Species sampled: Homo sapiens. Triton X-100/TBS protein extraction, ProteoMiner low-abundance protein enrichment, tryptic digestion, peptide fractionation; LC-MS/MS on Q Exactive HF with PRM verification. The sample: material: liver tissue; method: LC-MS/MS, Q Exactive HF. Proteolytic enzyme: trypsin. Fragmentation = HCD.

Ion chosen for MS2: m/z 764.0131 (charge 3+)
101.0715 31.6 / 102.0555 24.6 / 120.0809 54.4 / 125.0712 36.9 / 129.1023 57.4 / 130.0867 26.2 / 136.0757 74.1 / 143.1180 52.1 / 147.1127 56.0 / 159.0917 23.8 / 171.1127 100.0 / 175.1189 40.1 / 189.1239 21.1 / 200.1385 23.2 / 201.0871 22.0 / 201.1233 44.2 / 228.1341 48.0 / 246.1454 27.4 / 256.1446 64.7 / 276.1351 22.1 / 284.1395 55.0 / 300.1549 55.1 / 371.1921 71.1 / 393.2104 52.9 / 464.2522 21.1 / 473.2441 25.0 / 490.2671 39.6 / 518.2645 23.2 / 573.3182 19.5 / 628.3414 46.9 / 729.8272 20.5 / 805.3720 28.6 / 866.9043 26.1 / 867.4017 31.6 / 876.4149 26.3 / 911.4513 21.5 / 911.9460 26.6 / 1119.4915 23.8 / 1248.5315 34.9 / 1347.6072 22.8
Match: [-17.0265]-QYPWGTVQVENEAHC[+57.0215]DFVK
Confidence: 90%
Modifications: cyclisation to pyroglutamate on the N-terminus and carbamidomethylation on C15
Molecular formula: C103H144N26O32S
Error: +0.6 ppm
Share of listed intensity explained: 40%
Species: Homo sapiens
Observed mass: 2289.017 Da
Residues whose order the peaks leave open: Q1-W4, G5-Q8, N11-E12, H14-V18
Assignments: 147.1127 y1 +K, 805.3720 y6, 876.4149 y7 +A, 1119.4915 y9 +NE, 1248.5315 y10 +E, 1347.6072 y11 +V, 866.9043 y15²⁺, 129.1023 y1-H2O, 130.0867 y1-NH3, 490.2671 y4-H2O, 729.8272 y12-NH3²⁺, 101.0715 immonium Q, 102.0555 immonium E, 120.0809 immonium F, 136.0757 immonium Y, 159.0917 immonium W, 867.4017 y15²⁺ isotope